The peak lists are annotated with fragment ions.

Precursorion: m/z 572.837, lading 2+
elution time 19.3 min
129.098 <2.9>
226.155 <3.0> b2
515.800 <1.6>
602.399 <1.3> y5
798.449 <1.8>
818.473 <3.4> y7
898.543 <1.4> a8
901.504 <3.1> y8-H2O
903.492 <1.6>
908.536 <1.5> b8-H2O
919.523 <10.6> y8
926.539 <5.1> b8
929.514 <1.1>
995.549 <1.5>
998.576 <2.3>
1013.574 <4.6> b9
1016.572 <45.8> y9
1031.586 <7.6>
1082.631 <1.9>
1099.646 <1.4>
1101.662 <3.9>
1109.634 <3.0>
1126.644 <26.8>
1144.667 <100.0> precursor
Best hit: KPTSERKVSL (confidence 99%)
PTMs: none; Matched intensity: 76%; Bonds covered: 6 of 9; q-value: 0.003; Source protein: Kinetochore protein NDC80 homolog (NDC80, O14777); Species: Homo sapiens; Neutral mass: 1143.659 Da; Order taken from the database: S4-E5, R6-V8

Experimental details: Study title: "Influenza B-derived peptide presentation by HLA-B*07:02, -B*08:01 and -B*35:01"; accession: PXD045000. Sample from Homo sapiens. Sample conditions: strain: C1R.B*07:02; material: B-lymphoblastoid cells; genotype: transfected with HLA-B*07:02; treatment: uninfected; extract: HLA class I peptides immunopurified with W6/32 antibody; fraction: pool 9. The experiment did not involve protease digestion of the sample. The instrument was Q Exactive.